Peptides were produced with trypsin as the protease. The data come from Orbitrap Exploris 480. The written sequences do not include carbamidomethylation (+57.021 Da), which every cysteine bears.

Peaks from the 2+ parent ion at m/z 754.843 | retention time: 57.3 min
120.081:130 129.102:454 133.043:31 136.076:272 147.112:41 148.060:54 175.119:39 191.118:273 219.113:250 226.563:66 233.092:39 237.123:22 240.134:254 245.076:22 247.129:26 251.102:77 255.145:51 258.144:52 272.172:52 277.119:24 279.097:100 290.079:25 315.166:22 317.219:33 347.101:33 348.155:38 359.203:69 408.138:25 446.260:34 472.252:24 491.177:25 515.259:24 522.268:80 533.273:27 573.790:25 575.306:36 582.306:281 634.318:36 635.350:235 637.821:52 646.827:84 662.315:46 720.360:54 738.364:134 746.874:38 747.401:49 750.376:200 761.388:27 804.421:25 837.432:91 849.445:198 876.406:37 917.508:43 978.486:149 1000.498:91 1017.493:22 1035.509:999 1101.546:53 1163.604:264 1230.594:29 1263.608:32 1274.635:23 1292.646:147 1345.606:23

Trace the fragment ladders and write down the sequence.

The uncharged mass of the precursor at m/z 754.843 (2+) is 1507.671 Da.

y ladder, read from the C-terminal end, beginning with water plus a proton (19.018):
y1 147.112: +128.094 = K
y3 317.219: +170.107 = a gap, perhaps A + V, or G + L/I
y4 446.260: +129.041 = E
y5 575.306: +129.046 = E
y6 738.364: +163.058 = Y
y7 837.432: +99.068 = V
y8 1000.498: +163.066 = Y
y9 1101.546: +101.048 = T
y10 1230.594: +129.048 = E
y11 1345.606: +115.012 = D
Subtracting the last y ion from MH+: 163.07 = Y

b series, read from the N-terminus, beginning at a proton (1.007):
b2 279.097: +278.090 = a gap, perhaps D + Y, or F + M, or M + M(+15.99)
b3 408.138: +129.041 = E

From these steps alone: YDETYVYEE<170.107>K.

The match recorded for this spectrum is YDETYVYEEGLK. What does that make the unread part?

The gap of 170.107 is GL, calculated 170.106.
Its calculated mass is 1507.672 Da, and the precursor gives 1507.671.

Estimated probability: 99%
Fragment ions:
m/z 129.102: y(1)-H2O+
m/z 136.076: immonium Y
m/z 147.112: y(1)+
m/z 251.102: a(2)+
m/z 279.097: b(2)+
m/z 317.219: y(3)+
m/z 408.138: b(3)+
m/z 446.260: y(4)+
m/z 491.177: b(4)-H2O+
m/z 575.306: y(5)+
m/z 720.360: y(6)-H2O+
m/z 738.364: y(6)+
m/z 837.432: y(7)+
m/z 1000.498: y(8)+
m/z 1101.546: y(9)+
m/z 1230.594: y(10)+
m/z 1345.606: y(11)+